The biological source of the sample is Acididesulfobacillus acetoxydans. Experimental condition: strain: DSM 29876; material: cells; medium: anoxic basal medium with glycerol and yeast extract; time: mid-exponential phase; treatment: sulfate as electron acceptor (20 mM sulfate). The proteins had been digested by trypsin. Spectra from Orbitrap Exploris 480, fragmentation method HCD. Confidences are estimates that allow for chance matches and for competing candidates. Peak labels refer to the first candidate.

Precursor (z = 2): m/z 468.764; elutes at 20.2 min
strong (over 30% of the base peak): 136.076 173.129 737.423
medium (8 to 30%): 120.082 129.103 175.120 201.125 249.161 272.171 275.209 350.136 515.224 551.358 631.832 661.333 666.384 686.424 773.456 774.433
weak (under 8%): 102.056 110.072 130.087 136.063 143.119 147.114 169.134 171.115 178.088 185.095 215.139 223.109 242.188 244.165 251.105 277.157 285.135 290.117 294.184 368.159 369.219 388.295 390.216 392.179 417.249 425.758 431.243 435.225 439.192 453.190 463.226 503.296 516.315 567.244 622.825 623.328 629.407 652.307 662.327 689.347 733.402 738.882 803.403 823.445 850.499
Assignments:
175.120	y1 +R
417.249	y3 +LE
516.315	y4 +V
629.407	y5 +L
686.424	y6 +G
773.456	y7 +S
251.105	b2 +YS
290.117	b3-H2O
223.109	a2
102.056	immonium E
136.076	immonium Y
First choice: YSGLVLER, 98%
PTMs: none
Elemental formula: C42H69N11O13
Explained intensity: 21%
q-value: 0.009
Protein match: Bacterioferritin (Cytochrome b1) (DEACI_0842, A0A8S0X3L3)
Order taken from the database: L6-E7
Further peaks fit a co-eluting peptide: SLADYLKK/2 at m/z 469.27, with y1 147.114, b2 201.125, y2 275.209, y3 388.295, y4 551.358, y5 666.384, y6 737.423